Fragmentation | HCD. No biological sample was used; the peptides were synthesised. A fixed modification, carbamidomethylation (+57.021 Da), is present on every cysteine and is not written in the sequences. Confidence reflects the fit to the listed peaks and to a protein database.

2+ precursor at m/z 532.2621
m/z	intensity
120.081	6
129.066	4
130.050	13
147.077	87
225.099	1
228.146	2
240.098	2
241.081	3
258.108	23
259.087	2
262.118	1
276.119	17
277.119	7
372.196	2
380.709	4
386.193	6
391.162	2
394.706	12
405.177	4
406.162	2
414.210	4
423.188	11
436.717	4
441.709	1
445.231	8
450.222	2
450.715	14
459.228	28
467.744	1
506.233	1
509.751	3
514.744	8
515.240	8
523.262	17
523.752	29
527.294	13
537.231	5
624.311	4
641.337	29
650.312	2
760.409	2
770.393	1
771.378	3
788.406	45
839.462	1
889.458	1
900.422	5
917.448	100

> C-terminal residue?
Glutamine, Q.

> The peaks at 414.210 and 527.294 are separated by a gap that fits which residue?
It works out to 113.084, which fits leucine or isoleucine (L/I) (residue mass 113.084).

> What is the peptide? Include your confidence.
ARGELNFEQ
Posterior probability: 99%
Also possible: none

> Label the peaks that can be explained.
120.081	immonium F
129.066	y1-H2O
130.050	y1-NH3
147.077	y1
228.146	b2
258.108	y2-H2O
262.118	int(NF)
276.119	y2
277.119	int(FE)
386.193	b7-NH3++
391.162	int(NFE)
394.706	b7++
405.177	y3-H2O
406.162	y3-NH3
414.210	b4
423.188	y3
450.222	b8-H2O++
450.715	b8-NH3++
459.228	b8++
523.262	p-H2O++
523.752	p-NH3++
527.294	b5
537.231	y4
624.311	b6-NH3
641.337	b6
650.312	y5
760.409	a7
770.393	b7-H2O
771.378	b7-NH3
788.406	b7
889.458	a8
900.422	b8-NH3
917.448	b8

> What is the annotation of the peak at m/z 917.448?
It is b8 at m/z 917.448: the first 8 residues (ARGELNFE), charge 1+.